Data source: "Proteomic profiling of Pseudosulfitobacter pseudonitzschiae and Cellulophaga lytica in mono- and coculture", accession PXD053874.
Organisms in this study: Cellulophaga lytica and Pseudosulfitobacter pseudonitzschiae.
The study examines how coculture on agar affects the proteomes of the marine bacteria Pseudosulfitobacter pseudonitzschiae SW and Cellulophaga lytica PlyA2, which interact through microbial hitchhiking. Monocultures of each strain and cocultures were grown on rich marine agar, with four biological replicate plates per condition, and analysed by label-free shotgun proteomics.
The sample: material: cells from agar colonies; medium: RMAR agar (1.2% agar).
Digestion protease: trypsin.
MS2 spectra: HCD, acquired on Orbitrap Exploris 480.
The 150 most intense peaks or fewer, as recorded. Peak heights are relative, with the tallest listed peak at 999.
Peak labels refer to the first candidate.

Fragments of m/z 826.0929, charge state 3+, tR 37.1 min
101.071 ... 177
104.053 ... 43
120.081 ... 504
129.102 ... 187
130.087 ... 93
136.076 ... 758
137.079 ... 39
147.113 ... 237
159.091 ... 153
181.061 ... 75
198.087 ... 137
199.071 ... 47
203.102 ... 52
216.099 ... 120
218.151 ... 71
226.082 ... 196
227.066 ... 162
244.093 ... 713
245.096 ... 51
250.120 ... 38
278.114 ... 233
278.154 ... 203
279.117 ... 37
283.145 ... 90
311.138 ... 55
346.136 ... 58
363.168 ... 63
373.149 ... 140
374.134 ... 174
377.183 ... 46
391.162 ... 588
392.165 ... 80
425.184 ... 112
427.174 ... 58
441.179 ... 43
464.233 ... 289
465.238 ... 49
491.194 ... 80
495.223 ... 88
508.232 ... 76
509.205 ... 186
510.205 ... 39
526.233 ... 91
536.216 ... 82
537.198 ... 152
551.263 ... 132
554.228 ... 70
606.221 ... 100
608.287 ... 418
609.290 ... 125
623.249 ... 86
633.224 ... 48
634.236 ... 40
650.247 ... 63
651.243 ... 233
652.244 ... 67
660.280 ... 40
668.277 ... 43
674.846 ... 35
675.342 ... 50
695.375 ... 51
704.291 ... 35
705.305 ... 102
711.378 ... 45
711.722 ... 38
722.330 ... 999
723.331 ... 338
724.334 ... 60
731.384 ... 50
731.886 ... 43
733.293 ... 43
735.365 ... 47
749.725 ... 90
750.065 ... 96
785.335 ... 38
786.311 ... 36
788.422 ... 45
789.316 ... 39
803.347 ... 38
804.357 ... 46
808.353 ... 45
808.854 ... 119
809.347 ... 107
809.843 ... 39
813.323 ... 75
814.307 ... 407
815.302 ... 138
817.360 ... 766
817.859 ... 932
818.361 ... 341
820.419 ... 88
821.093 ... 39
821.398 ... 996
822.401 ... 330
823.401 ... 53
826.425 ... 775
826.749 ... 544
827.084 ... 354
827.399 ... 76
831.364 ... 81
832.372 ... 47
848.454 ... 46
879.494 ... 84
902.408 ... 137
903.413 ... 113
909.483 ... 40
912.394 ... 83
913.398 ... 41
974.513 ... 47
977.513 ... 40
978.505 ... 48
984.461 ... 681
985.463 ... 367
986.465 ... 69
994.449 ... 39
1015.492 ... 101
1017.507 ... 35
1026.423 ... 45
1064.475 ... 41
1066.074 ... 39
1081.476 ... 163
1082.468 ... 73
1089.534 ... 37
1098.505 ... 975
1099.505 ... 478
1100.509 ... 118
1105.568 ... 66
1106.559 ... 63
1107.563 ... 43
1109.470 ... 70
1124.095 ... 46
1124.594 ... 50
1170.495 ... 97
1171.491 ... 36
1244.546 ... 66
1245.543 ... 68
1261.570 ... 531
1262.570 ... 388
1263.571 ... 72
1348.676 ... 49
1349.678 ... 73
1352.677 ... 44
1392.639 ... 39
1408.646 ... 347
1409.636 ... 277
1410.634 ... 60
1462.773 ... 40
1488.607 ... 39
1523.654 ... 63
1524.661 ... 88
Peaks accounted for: 101.071 is imm. Q; 104.053 is imm. M; 129.102 is y1-18; 130.087 is y1-17; 147.113 is y1; 203.102 is a2; 218.151 is y2; 660.280 is b6; 674.846 is y12(2+); 675.342 is y12(2+) iso1; 731.384 is y13(2+); 731.886 is y13(2+) iso1; 735.365 is y6; 789.316 is b7; 820.419 is precursor-17(3+); 848.454 is y7; 902.408 is b8; 903.413 is b8 iso1; 977.513 is y8; 1015.492 is b9; 1066.074 is y19(2+); 1105.568 is y9; 1348.676 is y12; 1349.678 is y12 iso1
Candidate peptides:
* TEDGKEEIIIGSVQELKEEMAK (prob. 0.90)
Mods: none
Formula: C105H178N26O40S
Calculated monoisotopic mass: 2475.2414 Da
Mass error: +6.2 ppm
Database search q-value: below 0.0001
Observed mass: 2475.257 Da
Apparently also in the isolation window: QDFYNYVNGSWMK, 2+, precursor 826.37. Ions: 244.093 is b2; 278.154 is y2; 391.162 is b3; 464.233 is y3; 551.263 is y4; 554.228 is b4; 608.287 is y5; 722.330 is y6; 821.398 is y7; 984.461 is y8; 1098.505 is y9; 1261.570 is y10; 1523.654 is y12